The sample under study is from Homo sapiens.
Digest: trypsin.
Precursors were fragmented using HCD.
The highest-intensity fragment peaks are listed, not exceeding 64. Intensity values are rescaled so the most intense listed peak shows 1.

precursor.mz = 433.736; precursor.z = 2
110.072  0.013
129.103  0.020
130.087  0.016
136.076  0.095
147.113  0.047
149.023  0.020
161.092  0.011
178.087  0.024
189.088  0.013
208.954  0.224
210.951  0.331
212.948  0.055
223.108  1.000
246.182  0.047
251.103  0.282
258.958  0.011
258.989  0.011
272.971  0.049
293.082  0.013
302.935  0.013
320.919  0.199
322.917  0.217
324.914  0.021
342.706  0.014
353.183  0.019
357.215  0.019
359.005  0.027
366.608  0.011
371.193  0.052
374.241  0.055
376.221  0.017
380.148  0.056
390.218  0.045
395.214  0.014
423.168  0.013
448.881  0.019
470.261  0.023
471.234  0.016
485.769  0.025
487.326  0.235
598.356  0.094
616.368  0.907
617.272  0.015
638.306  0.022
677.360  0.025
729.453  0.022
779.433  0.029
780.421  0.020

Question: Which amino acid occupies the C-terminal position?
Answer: It is lysine (K).

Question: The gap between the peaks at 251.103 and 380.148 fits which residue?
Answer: The two peaks differ by 129.045; this matches glutamate (E), residue mass 129.043.

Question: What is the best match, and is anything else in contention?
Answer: SYEIQVK (99%)

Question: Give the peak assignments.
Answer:
- y1 +K, 147.113
- y2 +V, 246.182
- y3 +Q, 374.241
- y4 +I, 487.326
- y5 +E, 616.368
- y6 +Y, 779.433
- y6^2, 390.218
- b2 +SY, 251.103
- b3 +E, 380.148
- y1-H2O, 129.103
- y1-NH3, 130.087
- y3-NH3, 357.215
- y5-H2O, 598.356
- a2, 223.108
- internal EIQ-H2O, 353.183
- internal EIQ, 371.193
- internal EIQV, 470.261
- Y immonium, 136.076

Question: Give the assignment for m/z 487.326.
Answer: At m/z 487.326: y4, corresponding to the last 4 residues (IQVK), charge 1+.

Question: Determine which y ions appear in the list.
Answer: y1, y2, y3, y4, y5 and y6.

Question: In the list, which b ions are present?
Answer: b2 and b3.